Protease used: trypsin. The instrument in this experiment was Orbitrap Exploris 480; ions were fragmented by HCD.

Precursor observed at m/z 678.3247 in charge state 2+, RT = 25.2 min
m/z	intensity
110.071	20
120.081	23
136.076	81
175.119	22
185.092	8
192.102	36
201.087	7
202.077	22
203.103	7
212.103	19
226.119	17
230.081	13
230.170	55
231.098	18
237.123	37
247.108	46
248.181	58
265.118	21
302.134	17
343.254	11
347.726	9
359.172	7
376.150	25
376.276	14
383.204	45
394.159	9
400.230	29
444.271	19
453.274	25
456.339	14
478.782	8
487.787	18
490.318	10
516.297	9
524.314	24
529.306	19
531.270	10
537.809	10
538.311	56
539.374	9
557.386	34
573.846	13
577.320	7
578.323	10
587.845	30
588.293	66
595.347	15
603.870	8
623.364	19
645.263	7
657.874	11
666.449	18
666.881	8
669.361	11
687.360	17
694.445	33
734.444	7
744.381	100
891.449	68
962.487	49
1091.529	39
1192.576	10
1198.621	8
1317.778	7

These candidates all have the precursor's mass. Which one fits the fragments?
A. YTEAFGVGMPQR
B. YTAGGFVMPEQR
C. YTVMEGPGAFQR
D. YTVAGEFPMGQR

Answer: A

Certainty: 99%
Labelled peaks:
* 175.12 = y1
* 400.23 = y3
* 531.27 = y4
* 588.29 = y5
* 687.36 = y6
* 744.38 = y7
* 891.45 = y8
* 962.49 = y9
* 1091.53 = y10
* 1192.58 = y11
* 265.12 = b2
* 394.16 = b3
* 383.20 = y3-NH3
* 247.11 = b2-H2O
* 376.15 = b3-H2O
* 237.12 = a2
* 201.09 = int EA
* 203.10 = int TE-CO
* 226.12 = int PQ
* 231.10 = int TE
* 302.13 = int TEA
* 120.08 = immonium F
* 136.08 = immonium Y